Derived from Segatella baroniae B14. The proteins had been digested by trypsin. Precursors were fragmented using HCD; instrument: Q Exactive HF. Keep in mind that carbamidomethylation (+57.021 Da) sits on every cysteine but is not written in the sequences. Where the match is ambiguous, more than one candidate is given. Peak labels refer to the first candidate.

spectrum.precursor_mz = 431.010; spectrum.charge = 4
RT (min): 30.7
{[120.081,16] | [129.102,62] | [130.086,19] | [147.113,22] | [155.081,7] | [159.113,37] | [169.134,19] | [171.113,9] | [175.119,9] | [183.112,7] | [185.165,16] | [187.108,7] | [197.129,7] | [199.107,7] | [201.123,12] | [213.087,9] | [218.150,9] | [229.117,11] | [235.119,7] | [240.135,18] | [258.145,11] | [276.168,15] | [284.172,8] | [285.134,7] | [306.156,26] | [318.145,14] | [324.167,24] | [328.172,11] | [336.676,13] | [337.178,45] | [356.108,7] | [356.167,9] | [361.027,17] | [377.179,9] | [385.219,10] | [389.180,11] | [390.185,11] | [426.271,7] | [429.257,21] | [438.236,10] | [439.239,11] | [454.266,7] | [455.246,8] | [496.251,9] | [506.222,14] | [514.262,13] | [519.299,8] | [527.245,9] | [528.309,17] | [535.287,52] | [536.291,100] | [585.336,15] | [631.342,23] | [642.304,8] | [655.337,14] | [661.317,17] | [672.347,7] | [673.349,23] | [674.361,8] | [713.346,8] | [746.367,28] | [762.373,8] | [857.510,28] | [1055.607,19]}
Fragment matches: 147.113 (y1+), 857.510 (y7+), 429.257 (y7++), 1055.607 (y9+), 528.309 (y9++), 129.102 (y1-H2O+), 130.086 (y1-NH3+), 258.145 (y4-H2O++), 519.299 (y9-H2O++), 185.165 (a2+)
Putative peptide: IVEKPVPTPVKEEKK, probability 0.60